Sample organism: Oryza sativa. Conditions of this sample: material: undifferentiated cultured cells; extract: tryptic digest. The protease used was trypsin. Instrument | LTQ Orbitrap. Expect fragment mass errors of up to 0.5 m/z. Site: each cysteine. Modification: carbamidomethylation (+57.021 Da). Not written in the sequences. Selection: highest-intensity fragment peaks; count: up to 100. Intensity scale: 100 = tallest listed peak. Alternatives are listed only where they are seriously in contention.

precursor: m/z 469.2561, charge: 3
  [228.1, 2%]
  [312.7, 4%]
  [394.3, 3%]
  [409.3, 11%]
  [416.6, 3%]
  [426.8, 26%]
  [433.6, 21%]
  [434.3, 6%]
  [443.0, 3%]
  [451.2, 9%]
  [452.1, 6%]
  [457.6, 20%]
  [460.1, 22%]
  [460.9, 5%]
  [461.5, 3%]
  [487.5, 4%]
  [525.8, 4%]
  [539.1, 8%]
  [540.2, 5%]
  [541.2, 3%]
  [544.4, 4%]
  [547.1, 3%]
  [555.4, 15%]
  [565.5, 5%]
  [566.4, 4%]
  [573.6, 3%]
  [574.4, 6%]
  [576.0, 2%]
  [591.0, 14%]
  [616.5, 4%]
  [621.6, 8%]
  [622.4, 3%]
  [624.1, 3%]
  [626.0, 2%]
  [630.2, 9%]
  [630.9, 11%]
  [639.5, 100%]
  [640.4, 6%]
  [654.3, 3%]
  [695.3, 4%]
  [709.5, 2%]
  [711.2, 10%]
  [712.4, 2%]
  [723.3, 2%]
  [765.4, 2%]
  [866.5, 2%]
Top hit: KPAGGEGGGAHINLK (very strong, 99%)
Explained intensity: 62%
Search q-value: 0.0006
Observed mass: 1404.746 Da
Stretches of unproven order: G4-E6, A10-H11, I12-K15
Annotation: 639.5 y14^2+, 426.8 y14^3+, 460.1 b11^2+, 433.6 y9^2+, 555.4 y12^2+, 591.0 y13^2+, 711.2 b9, 630.2 b14^2+ or y14-H2O^2+, 451.2 b11-H2O^2+, 621.6 b14-H2O^2+ or b14-NH3^2+, 695.3 y6, 654.3 b8, 712.4 b9 13C, 866.5 y9